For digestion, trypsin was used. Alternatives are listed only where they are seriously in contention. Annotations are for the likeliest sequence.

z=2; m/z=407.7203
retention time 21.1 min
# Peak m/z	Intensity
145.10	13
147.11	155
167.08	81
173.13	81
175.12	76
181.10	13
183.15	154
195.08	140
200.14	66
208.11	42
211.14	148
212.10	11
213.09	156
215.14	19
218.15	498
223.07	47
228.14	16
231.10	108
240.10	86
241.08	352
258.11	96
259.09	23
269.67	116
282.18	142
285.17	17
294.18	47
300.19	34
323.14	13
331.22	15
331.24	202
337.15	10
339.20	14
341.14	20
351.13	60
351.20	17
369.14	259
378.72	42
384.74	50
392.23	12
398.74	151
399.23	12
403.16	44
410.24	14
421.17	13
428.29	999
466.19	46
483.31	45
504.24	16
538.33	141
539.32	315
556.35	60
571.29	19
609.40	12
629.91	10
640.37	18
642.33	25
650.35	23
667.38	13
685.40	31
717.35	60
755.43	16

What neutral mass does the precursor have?
813.426 Da [(m/z − 1.00728) × 2].

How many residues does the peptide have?
7 amino acid residues.

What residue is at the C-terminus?
The residue is lysine (K).

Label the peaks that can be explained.
y4 (428.29) | y2 (218.15) | b2-H2O (241.08) | y5-NH3 (539.32) | b3-H2O (369.14) | y3 (331.24) | y1 (147.11) | int(PL-CO) (183.15) | int(PL) (211.14) | int(PLA) (282.18) | a2 (231.10) | int(EQ) (258.11) | int(EQ-H2O) (240.10) | y2-H2O (200.14) | y5 (556.35) | b4-H2O (466.19) | b2 (259.09) | int(QPL) (339.20) | y6-H2O (667.38)

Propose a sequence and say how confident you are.
EEQPLAK
Confidence: 0.99

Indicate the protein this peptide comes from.
At2g44200/F6E13.34 (At2g44200, O64855), residues 93 to 99; it is shared, with other genes numbering 3.

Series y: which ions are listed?
y1, y2, y3, y4 and y5.